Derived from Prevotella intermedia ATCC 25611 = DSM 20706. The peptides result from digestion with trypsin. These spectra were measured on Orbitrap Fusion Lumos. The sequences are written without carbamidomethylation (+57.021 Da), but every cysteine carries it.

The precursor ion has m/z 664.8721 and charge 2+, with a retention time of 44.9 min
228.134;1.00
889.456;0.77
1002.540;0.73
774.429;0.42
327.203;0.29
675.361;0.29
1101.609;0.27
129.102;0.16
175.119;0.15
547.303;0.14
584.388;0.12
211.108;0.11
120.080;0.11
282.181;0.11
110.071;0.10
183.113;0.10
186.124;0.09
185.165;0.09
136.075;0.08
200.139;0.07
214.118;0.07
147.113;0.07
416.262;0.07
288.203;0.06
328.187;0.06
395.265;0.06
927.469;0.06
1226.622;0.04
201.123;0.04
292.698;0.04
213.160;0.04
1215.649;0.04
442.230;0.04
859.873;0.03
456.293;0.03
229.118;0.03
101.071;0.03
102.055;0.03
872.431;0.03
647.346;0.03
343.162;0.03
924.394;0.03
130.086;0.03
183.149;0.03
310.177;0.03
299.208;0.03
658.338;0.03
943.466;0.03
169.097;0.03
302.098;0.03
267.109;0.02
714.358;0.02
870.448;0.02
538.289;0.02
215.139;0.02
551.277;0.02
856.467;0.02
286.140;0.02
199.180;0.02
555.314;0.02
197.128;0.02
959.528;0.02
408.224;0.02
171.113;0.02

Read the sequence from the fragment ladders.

Precursor m/z = 664.8721, charge = 2+, neutral mass = 1327.730 Da.

Reading the y ions from the C-terminus, with water plus a proton (19.018) as the start:
y1 175.119: +156.101 = R
y2 288.203: +113.084 = L/I
y3 416.262: +128.059 = Q
y4 547.303: +131.041 = M
y5 675.361: +128.058 = Q
y6 774.429: +99.068 = V
y7 889.456: +115.027 = D
y8 1002.540: +113.084 = L/I
y9 1101.609: +99.069 = V
y10 1215.649: +114.040 = N
From the last y ion up to MH+: 113.09 = L/I

b-ion series, N-terminus onward, starting at 1.007 (a proton):
b2 228.134: +227.127 = possibly A + R, or L/I + N, or Q + V
b3 327.203: +99.069 = V
b5 555.314: +228.111 = possibly D + L/I, or E + V, or M + P

Match: LNVLDVQMQIR, calculated mass 1327.728 Da. Note that the steps do not separate L from I.

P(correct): 99%
Explained peaks: 101.071 = Imm-Q, 175.119 = y1, 185.165 = int(VL-28), 186.124 = int(NV-28), 200.139 = a2, 201.123 = int(LD-28), 211.108 = b2-17, 213.160 = int(VL), 214.118 = int(NV), 228.134 = b2, 229.118 = int(LD), 288.203 = y2, 299.208 = a3, 310.177 = b3-17, 327.203 = b3, 328.187 = int(VLD), 343.162 = int(DVQ), 416.262 = y3, 442.230 = int(NVLD), 538.289 = b5-17, 547.303 = y4, 555.314 = b5, 658.338 = y5-17, 675.361 = y5, 774.429 = y6, 872.431 = y7-17, 889.456 = y7, 1002.540 = y8, 1101.609 = y9, 1215.649 = y10
Further peaks fit a co-eluting peptide: DGEVGGVFSSAFR/2 at m/z 664.32, with 302.098 = b3, 714.358 = y6, 870.448 = y8, 927.469 = y9